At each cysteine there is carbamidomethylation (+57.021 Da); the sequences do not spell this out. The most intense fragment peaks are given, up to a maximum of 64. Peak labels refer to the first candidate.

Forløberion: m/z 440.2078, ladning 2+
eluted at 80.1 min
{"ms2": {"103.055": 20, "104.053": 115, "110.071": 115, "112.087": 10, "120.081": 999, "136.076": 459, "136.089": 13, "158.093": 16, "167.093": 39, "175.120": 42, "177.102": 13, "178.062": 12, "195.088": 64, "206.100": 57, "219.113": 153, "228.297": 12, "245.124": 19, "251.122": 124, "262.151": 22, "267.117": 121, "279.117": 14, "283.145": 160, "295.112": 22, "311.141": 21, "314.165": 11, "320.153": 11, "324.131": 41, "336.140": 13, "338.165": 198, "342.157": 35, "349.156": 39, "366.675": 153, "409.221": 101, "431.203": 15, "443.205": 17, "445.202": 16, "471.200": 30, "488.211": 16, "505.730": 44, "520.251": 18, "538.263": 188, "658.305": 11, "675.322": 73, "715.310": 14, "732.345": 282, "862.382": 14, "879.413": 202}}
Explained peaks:
175.120  y1
262.151  y2
409.221  y3
538.263  y4
675.322  y5
338.165  y5^2
732.345  y6
366.675  y6^2
342.157  b3
471.200  b4
158.093  y1-NH3
245.124  y2-NH3
520.251  y4-H2O
177.102  a2
314.165  a3
443.205  a4
431.203  prec-H2O^2
879.413  prec
167.093  GH-CO internal
195.088  GH internal
324.131  GHE internal
110.071  imm(H)
112.087  imm(R-NH3)
120.081  imm(F)
Best candidate: FGHEFSR
ID confidence: secure, 99%
Calculated monoisotopic mass: 878.4035 Da
Explained intensity: 65%
Neutral mass: 878.401 Da
Specificity: one end was not made by the enzyme
Residues whose order the peaks leave open: none

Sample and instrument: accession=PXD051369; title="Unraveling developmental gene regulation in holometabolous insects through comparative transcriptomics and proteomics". The sample was prepared from Bombyx mori. Sample conditions: material: whole animal; time: pupa, day 3 post-pupation; stage: pupa. Digestion of the proteins employed trypsin. Acquisition details: instrument Orbitrap Exploris 480, fragmentation HCD.